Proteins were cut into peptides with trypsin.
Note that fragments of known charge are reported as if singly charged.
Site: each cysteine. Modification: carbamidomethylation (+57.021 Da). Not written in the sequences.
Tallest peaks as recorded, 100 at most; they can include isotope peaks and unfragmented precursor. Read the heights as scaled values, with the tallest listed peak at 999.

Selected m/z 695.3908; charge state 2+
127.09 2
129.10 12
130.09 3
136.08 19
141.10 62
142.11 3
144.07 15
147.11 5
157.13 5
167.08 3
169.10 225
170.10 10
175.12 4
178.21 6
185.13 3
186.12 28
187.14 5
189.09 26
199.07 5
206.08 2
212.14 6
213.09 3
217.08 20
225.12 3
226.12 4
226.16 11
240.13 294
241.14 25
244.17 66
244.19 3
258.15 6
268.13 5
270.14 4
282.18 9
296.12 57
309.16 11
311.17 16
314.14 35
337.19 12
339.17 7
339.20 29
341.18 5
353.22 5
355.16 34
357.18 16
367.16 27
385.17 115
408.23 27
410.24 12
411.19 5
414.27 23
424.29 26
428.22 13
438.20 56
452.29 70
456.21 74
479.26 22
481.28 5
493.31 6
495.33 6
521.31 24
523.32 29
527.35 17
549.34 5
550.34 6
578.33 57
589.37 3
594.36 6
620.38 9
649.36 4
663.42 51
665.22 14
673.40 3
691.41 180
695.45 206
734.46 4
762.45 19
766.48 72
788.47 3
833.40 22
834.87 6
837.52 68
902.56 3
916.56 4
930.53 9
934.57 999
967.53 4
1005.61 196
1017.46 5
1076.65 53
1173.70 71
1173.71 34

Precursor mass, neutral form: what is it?
The value is 1388.767 Da, the product of (m/z − 1.00728) and 2.

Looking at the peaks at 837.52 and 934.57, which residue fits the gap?
The gap equals 97.05 and corresponds to proline (P), which has a residue mass of 97.05.

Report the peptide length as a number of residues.
Residue count: 15.

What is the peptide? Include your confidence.
* DTPAAPAAPALGLPK | firm, 99%

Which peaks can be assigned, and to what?
  147.11 y1
  244.17 y2
  414.27 y4
  527.35 y5
  766.48 y8
  837.52 y9
  934.57 y10
  1005.61 y11
  1076.65 y12
  1173.70 y13
  217.08 b2
  314.14 b3
  385.17 b4
  456.21 b5
  129.10 y1-H2O
  130.09 y1-NH3
  226.16 y2-H2O
  199.07 b2-H2O
  296.12 b3-H2O
  367.16 b4-H2O
  438.20 b5-H2O
  189.09 a2
  357.18 a4
  428.22 a5
  141.10 PA-CO internal
  157.13 AL-CO internal
  169.10 PA internal
  185.13 AL internal
  240.13 PAA internal
  270.14 TPA internal
  282.18 PAL internal
  311.17 AAPA internal
  337.19 PAAP internal
  339.20 PALG internal
  341.18 TPAA internal
  353.22 APAL internal
  408.23 PAAPA internal
  452.29 PALGL internal
  521.31 PAAPAL internal
  549.34 PALGLP internal
  142.11 PA-CO internal M+1
  170.10 PA internal M+1
  241.14 PAA internal M+1

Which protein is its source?
Squamous cell carcinoma antigen recognized by T-cells 3 (LOC113502965, A0A7E5WJP9, Trichoplusia ni), residues 835 to 849.

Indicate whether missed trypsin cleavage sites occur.
Count: 0.

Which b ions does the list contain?
b2, b3, b4 and b5.